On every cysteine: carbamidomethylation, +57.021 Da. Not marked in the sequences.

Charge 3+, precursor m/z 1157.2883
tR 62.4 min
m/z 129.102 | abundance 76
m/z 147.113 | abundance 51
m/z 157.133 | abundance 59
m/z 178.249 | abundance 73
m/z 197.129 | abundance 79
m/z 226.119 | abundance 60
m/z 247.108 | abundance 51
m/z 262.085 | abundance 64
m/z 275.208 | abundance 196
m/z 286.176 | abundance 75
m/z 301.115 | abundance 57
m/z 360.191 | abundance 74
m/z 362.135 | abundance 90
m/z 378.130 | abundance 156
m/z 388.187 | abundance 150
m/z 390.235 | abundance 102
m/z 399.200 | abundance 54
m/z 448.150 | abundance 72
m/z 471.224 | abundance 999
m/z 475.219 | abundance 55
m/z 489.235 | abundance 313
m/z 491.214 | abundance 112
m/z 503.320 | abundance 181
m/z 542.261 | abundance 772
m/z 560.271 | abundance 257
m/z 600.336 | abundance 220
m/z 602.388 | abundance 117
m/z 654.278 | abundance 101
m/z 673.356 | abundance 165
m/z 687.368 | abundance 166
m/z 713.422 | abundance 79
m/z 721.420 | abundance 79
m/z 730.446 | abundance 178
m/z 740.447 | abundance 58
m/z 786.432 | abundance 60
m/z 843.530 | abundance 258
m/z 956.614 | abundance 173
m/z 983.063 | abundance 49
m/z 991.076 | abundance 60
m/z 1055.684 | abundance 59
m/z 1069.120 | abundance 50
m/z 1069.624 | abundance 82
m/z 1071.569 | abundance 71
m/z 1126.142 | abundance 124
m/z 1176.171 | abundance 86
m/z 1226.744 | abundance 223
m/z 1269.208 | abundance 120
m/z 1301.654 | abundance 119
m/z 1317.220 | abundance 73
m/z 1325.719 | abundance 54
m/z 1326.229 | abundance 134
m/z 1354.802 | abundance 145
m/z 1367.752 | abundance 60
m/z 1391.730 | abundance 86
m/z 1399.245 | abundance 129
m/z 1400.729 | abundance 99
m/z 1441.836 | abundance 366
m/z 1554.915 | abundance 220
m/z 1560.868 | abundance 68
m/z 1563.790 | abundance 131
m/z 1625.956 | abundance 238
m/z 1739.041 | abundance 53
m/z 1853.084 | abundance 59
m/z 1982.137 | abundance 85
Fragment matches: y1 at 147.113 | y2 at 275.208 | y3 at 390.235 | y4 at 503.320 | y5 at 602.388 | y6 at 730.446 | y7 at 843.530 | y8 at 956.614 | y9 at 1055.684 | y11 at 1226.744 | y12 at 1354.802 | y13 at 1441.836 | y13^2+ at 721.420 | y14 at 1554.915 | y15 at 1625.956 | y16 at 1739.041 | y17 at 1853.084 | y18^2+ at 991.076 | y20^2+ at 1069.120 | y21^2+ at 1126.142 | y25^2+ at 1325.719 | y26^2+ at 1399.245 | b3 at 388.187 | b4 at 489.235 | b5 at 560.271 | b6 at 673.356 | y1-H2O at 129.102 | y6-NH3 at 713.422 | y25-NH3^2+ at 1317.220 | b4-H2O at 471.224 | b5-H2O at 542.261 | a2 at 247.108 | a3 at 360.191 | int(M(+15.99)N) at 262.085 | int(ITA) at 286.176 | int(NGE) at 301.115 | int(NGVQ) at 399.200 | int(M(+15.99)NGE) at 448.150 | y20^2+ isotope at 1069.624 | y25^2+ isotope at 1326.229
Putative peptide: (-17.03)-QYITAIM(+15.99)NGEVNGVQNLALSQGNVILQVLDKK
Estimated confidence: confident
Modifications: cyclisation to pyroglutamate on the N-terminus and oxidation on M7
Chemical formula: C152H253N41O49S
Precursor error: +4.2 ppm
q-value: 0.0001
Observed mass: 3468.843 Da
Residues whose order the peaks leave open: Q1-I3, N8-V11, G13-V14, G22-N23

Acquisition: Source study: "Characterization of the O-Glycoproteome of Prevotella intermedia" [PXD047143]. The sample originates from Prevotella intermedia ATCC 25611 = DSM 20706. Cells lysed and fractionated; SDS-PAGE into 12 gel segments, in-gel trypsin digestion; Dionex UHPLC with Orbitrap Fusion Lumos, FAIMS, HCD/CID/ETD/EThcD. Recorded for this sample: strain: ATCC 25611. Proteolysis: trypsin. Instrument: Orbitrap Fusion Lumos.